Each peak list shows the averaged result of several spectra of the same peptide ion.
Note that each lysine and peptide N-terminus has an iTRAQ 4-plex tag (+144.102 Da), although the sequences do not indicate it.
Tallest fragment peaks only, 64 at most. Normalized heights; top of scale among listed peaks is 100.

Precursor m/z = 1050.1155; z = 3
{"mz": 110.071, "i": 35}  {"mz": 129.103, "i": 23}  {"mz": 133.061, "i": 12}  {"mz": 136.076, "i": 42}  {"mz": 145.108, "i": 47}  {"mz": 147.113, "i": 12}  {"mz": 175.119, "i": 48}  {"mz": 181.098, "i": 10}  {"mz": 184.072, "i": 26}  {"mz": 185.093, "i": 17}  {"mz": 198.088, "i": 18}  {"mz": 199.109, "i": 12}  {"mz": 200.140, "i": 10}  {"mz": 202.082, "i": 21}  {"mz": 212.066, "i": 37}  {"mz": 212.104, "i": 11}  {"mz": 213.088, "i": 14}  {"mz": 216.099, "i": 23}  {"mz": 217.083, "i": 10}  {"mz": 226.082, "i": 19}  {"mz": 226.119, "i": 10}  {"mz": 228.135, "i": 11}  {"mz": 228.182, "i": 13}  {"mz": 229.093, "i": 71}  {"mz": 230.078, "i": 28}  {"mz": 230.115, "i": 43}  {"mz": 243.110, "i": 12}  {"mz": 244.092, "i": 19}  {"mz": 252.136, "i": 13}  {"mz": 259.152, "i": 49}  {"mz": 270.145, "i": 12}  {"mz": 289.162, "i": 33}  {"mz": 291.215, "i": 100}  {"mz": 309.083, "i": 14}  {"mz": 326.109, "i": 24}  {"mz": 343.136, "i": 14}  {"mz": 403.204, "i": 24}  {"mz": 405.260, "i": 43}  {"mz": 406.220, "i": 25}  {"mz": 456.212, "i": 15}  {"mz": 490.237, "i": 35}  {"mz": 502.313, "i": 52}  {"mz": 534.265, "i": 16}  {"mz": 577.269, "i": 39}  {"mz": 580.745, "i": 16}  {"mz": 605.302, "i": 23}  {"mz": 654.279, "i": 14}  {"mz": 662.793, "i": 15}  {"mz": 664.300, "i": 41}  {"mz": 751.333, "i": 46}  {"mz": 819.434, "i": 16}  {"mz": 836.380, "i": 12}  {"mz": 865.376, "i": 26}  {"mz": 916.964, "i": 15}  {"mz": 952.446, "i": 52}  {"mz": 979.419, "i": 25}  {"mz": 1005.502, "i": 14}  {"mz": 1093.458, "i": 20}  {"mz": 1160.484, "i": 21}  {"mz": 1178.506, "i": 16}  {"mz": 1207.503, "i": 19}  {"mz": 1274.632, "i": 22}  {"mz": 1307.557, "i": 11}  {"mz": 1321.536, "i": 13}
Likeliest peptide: NFSNNNNNNFFQNNNNNNNSSSSNNR
Chance of being right: 0.99
Mods: only the fixed ones
Bonds covered: 14 of 25
Fragment ions: 175.119 y1, 289.162 y2, 403.204 y3, 490.237 y4, 577.269 y5, 664.300 y6, 751.333 y7, 865.376 y8, 979.419 y9, 1093.458 y10, 1207.503 y11, 1321.536 y12, 259.152 b1, 406.220 b2, 1160.484 b9-NH3, 1307.557 b10-NH3, 343.136 NNN internal, 145.108 whole tag

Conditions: The sample is from Plasmodium falciparum. Spectra were acquired by HCD fragmentation.